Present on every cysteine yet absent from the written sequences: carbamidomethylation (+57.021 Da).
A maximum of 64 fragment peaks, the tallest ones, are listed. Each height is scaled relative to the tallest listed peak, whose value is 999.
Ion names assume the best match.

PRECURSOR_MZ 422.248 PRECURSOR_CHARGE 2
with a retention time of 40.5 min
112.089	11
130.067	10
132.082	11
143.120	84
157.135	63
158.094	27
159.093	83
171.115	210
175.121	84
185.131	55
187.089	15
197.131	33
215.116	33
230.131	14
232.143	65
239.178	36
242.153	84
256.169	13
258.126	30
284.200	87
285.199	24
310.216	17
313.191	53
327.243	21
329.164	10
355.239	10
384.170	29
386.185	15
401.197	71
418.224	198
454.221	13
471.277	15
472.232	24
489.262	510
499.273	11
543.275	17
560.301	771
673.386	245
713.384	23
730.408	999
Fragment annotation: 175.121 y_1; 232.143 y_2; 418.224 y_3; 489.262 y_4; 560.301 y_5; 673.386 y_6; 730.408 y_7; 171.115 b_2; 284.200 b_3; 355.239 b_4; 158.094 y_1-NH3; 215.116 y_2-NH3; 401.197 y_3-NH3; 472.232 y_4-NH3; 543.275 y_5-NH3; 713.384 y_7-NH3; 143.120 a_2; 327.243 a_4; 157.135 internal LA-CO; 185.131 internal LA; 230.131 internal AW-CO; 242.153 internal GLA; 256.169 internal LAA; 258.126 internal AW; 313.191 internal GLAA; 329.164 internal AAW; 386.185 internal AAWG; 112.089 imm R-NH3; 159.093 imm W
Leading candidate: IGLAAWGR
ID confidence: 99%
Molecular formula: C39H62N12O9
Protein: Adenosylhomocysteinase (AHCY, P23526)
Taxon: Homo sapiens

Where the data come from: The sample originates from Homo sapiens. Spectra were acquired by HCD fragmentation.